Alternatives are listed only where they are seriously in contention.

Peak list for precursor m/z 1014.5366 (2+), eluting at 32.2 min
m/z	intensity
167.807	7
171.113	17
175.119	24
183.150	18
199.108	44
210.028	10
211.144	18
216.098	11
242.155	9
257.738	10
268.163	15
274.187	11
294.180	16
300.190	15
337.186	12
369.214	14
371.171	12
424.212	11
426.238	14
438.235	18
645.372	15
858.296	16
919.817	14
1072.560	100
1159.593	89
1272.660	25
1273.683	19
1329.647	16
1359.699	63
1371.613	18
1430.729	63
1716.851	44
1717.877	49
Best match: TPIGSAAASLSPC(cam)LGAVSNVR
Confidence: 0.99
Modifications: carbamidomethylation on C13 | Error: +5.8 ppm | Bond coverage: 11 of 20 | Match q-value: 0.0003 | Order not shown by the fragments: T1-P2, S5-A7, P12-G15, A16-N19
Identified fragments: 171.11 a_2 | 175.12 y_1 | 183.15 PI-CO internal | 199.11 b_2 | 211.14 PI internal | 216.10 GSA internal | 268.16 PIG internal | 274.19 y_2 | 294.18 b_3-H2O | 369.21 b_4 | 426.24 PIGSA internal | 438.24 b_5-H2O | 645.37 y_6 | 1072.56 y_10 | 1159.59 y_11 | 1272.66 y_12 | 1359.70 y_13 | 1430.73 y_14 | 1716.85 y_18

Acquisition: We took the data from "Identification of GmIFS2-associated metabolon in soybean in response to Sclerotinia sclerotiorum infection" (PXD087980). The biological material was derived from Glycine max. Sample details: strain: Williams 82; material: stem; genotype: GmIFS2-YFP transgenic; treatment: Sclerotinia sclerotiorum infection; extract: anti-GFP co-immunoprecipitation. Enzyme: trypsin. The mass spectrometer used for acquisition was Q Exactive.